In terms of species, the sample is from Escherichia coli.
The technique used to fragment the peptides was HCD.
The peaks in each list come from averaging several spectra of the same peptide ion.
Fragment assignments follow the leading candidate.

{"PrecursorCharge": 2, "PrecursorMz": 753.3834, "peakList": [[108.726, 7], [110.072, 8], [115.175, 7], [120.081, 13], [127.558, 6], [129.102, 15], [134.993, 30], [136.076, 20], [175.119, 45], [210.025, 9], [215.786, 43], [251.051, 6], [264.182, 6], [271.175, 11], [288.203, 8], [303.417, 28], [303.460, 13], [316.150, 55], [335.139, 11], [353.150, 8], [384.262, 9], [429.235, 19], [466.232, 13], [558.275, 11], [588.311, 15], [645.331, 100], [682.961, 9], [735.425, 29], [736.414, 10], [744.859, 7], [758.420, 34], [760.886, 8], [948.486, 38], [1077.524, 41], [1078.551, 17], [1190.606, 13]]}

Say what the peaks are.
175.119 [y1]; 288.203 [y2]; 588.311 [y5]; 645.331 [y6]; 758.420 [y7]; 948.486 [y8]; 1077.524 [y9]; 1190.606 [y10]; 316.150 [b3]; 429.235 [b4]; 558.275 [b5]; 271.175 [y2-NH3]; 466.232 [y8-NH3++]; 744.859 [precursor-NH3++]

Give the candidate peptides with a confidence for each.
SDLLEW[Trp->Kynurenin]IGGENLR
Assignment confidence: 99%